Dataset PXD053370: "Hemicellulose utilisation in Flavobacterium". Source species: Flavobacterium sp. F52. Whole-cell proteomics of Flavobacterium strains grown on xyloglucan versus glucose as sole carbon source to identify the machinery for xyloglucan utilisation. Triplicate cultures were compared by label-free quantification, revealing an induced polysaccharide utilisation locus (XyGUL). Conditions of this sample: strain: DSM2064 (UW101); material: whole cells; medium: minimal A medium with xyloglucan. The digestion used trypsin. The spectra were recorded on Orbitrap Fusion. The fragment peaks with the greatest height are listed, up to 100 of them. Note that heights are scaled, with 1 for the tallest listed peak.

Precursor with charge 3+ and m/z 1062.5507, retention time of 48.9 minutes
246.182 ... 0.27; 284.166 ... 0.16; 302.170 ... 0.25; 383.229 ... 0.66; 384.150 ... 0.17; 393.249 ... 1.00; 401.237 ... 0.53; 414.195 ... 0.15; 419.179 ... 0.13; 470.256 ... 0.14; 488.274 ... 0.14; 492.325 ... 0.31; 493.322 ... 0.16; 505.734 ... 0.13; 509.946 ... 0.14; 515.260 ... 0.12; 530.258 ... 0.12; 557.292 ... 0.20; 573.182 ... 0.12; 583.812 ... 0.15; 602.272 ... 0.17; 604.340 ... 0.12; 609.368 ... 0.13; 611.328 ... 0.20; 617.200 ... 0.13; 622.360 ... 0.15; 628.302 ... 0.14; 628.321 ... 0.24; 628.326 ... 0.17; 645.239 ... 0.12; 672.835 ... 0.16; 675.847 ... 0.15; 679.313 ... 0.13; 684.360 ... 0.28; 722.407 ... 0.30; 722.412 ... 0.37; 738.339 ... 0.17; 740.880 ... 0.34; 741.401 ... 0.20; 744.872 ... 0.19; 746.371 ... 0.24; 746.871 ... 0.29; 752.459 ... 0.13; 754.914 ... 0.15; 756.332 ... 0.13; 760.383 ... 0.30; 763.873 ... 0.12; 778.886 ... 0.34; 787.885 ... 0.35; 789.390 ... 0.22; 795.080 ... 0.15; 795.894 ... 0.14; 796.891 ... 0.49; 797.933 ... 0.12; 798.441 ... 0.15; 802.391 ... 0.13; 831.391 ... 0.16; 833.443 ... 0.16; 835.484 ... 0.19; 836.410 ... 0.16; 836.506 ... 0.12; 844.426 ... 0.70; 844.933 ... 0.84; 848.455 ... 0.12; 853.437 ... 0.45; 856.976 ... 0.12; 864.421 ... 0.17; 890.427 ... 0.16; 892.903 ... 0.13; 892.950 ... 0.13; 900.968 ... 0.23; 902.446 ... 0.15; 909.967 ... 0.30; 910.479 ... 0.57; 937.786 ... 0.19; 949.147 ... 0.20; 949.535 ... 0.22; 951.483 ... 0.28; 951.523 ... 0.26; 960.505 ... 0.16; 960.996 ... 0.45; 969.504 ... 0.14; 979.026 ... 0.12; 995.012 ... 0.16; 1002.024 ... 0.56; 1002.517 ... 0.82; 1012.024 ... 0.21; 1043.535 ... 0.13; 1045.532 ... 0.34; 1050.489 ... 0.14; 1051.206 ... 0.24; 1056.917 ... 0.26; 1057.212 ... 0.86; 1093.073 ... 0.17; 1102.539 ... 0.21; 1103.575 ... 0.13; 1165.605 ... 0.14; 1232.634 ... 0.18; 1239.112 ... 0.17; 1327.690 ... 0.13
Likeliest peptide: SITVSSANEIVENFTLITTSENLTEVFVK
Probability correct: 90%
PTMs: none
Elemental formula: C141H229N33O50
Monoisotopic mass: 3184.6391 Da
Precursor mass error: -2.8 ppm
Intensity explained: 27%
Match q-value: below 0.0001
Observed mass: 3184.630 Da
Order taken from the database: S1-T3, S6-N8, E9-I10, V11-I17, S20-E21, T24-E25, V28-K29
Ion assignments:
246.18: y(2)
284.17: b(3)-18
302.17: b(3)
383.23: b(4)-18
393.25: y(3)
401.24: b(4)
419.18: int. TTSE
470.26: b(5)-18
488.27: b(5)
492.33: y(4)
557.29: b(6)-18
604.34: y(5)-17
628.33: b(7)-18
675.85: y(12)-17^2
684.36: y(12)^2
722.41: y(6)
760.38: b(8)
835.48: y(7)
949.54: y(8)
969.50: y(17)-18^2
1002.52: b(10)
1165.61: y(10)